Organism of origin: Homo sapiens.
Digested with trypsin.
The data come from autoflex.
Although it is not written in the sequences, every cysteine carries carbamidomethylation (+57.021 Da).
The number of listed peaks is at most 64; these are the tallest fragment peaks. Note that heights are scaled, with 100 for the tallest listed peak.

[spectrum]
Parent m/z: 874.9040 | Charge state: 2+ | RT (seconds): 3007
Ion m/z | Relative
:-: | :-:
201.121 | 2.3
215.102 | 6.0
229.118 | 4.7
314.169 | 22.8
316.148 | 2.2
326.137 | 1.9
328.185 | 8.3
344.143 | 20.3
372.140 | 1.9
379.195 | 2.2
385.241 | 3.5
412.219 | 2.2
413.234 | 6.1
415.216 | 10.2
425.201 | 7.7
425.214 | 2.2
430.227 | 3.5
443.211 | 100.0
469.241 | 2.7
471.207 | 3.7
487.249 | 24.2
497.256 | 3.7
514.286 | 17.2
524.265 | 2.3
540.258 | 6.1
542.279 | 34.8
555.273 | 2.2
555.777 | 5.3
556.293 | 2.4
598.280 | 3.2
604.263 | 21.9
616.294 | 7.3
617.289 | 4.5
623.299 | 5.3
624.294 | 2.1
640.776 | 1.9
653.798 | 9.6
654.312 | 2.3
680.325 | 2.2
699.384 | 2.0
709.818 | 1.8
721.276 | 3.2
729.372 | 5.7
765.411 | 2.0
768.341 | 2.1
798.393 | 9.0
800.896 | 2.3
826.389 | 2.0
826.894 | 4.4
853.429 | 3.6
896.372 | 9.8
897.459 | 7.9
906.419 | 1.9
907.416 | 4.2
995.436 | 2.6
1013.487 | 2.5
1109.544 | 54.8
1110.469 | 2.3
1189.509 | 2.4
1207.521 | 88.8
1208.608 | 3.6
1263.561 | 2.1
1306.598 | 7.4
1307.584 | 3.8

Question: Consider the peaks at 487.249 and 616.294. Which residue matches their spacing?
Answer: The distance between the peaks is 129.045, which fits the residue mass of glutamate (E), 129.043.

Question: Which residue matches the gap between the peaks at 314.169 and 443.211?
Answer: Delta = 129.042; match: glutamate (E) (residue mass 129.043).

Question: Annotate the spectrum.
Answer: {"201.121": "internal VE-CO", "215.102": "b2", "229.118": "internal VE", "314.169": "b3", "316.148": "y3-NH3", "328.185": "internal VEV", "344.143": "internal DVE", "412.219": "y4-H2O", "415.216": "a4", "425.201": "b4-H2O", "430.227": "y4", "443.211": "b4", "469.241": "y5-H2O", "487.249": "y5", "514.286": "a5", "524.265": "b5-H2O", "542.279": "b5", "555.273": "y11-H3PO4 2+", "598.280": "y6-H2O", "604.263": "y11 2+", "616.294": "y6", "653.798": "y12 2+", "721.276": "internal PDVS[Phospho]LE", "729.372": "y7", "798.393": "y8-H3PO4", "853.429": "b8", "896.372": "y8", "897.459": "y9-H3PO4", "995.436": "y9", "1109.544": "y11-H3PO4", "1110.469": "y10", "1189.509": "y11-H2O", "1207.521": "y11", "1208.608": "y12-H3PO4", "1306.598": "y12"}

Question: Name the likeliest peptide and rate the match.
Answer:
- VDVEVPDVS[Phospho]LEGPEGK 99%

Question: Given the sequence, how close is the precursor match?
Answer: The calculated m/z equals 874.9031; accordingly, the error equals +1.0 ppm.

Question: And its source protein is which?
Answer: Neuroblast differentiation-associated protein AHNAK (AHNAK, Q09666), residues 1290 to 1305.

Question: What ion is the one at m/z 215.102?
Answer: Ion: b2. m/z: 215.102. Corresponds to the first 2 residues (VD), charge 1+.